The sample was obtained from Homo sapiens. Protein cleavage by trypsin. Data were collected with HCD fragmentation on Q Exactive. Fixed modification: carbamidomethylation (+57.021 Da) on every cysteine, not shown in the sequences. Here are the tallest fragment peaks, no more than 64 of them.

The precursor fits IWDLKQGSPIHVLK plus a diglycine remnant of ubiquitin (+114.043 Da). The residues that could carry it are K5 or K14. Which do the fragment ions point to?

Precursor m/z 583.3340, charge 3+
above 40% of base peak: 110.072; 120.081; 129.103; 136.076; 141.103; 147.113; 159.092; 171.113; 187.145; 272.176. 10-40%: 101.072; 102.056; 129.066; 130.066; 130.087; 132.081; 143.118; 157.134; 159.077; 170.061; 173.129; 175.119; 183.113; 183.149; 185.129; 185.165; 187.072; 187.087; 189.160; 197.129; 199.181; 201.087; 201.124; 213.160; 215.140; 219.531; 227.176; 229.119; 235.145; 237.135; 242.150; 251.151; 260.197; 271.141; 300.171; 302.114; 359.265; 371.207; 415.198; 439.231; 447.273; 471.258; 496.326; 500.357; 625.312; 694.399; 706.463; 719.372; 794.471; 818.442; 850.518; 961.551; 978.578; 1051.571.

Fits K5, not K14: y1 at 147.113, y2 at 260.197 and y8 at 850.518. With the modification at K5, the peptide reads IWDLK(+114.04)QGSPIHVLK.

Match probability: 98%
Ion assignments: y1 at 147.11 | y2 at 260.20 | y3 at 359.27 | y4 at 496.33 | y6 at 706.46 | y8 at 850.52 | y9 at 978.58 | b2 at 300.17 | b3 at 415.20 | y1-H2O at 129.10 | y1-NH3 at 130.09 | y9-NH3 at 961.55 | a2 at 272.18 | int PIHV at 447.27 | int DLK(+114.04) at 471.26 | imm(Q) at 101.07 | imm(H) at 110.07 | imm(W) at 159.09